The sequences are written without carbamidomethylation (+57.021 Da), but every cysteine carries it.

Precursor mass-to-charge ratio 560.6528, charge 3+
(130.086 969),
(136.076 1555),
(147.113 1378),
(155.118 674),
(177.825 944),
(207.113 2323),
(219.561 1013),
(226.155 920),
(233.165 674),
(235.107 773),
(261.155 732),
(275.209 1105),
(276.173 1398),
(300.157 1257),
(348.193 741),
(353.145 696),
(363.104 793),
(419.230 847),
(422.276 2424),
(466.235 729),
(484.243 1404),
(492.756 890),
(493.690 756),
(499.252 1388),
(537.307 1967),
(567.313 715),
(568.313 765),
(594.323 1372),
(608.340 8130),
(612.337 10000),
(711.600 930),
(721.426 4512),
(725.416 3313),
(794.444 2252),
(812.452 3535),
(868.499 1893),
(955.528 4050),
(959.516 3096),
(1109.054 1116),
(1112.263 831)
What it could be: {"KPDGTLISFIADFKK": "99%"}
Precursor error: +4.3 ppm
Share of listed intensity explained: 82%
Bond coverage: 11 of 14
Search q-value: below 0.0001
Taxon: Mus musculus
Precursor neutral mass: 1678.937 Da
Residues whose order the peaks leave open: K1-P2, D3-T5
Matched peaks:
y1-NH3: 130.086
y1: 147.113
internal SF-CO: 207.113
b2: 226.155
internal SF: 235.107
y2: 275.209
internal FK: 276.173
internal IAD: 300.157
internal ISF: 348.193
internal SFIA: 419.230
y3: 422.276
internal PDGTL: 484.243
b5: 499.252
y4: 537.307
b6-H2O: 594.323
y5: 608.340
b6: 612.337
y6: 721.426
b7: 725.416
b8-H2O: 794.444
b8: 812.452
y7: 868.499
y8: 955.528
b9: 959.516

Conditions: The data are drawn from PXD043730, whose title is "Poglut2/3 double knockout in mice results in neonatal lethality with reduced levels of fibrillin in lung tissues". Source species: Mus musculus. enzyme=trypsin. Instrument: Q Exactive; fragmentation: HCD.